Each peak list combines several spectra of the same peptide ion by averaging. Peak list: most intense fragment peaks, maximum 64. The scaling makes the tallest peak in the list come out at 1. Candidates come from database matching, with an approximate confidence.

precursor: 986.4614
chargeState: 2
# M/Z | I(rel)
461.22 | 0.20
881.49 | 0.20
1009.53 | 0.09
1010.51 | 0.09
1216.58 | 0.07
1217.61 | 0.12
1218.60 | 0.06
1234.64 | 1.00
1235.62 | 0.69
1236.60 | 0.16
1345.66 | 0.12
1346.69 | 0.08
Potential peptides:
  QQQPQQPQQYQQ[Deamidated]GQEK - possible, 45%
  QQQPQQPQQYQ[Deamidated]QGQEK - unlikely, 25%
  QQQPQQPQQYQQGQ[Deamidated]EK - unlikely, 15%
Localization is not certain.
Species: Zea mays
Peak identities (first sequence):
461.22,y4
881.49,y7
1009.53,y8
1216.58,y10-H2O
1217.61,y10-NH3
1218.60,y10-NH3 M+1
1234.64,y10
1235.62,y10 M+1
1345.66,y11-NH3
1346.69,y11-NH3 M+1

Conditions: The sample originates from Zea mays. Note that fragmentation was by HCD. Fragment tolerance: 0.5 m/z.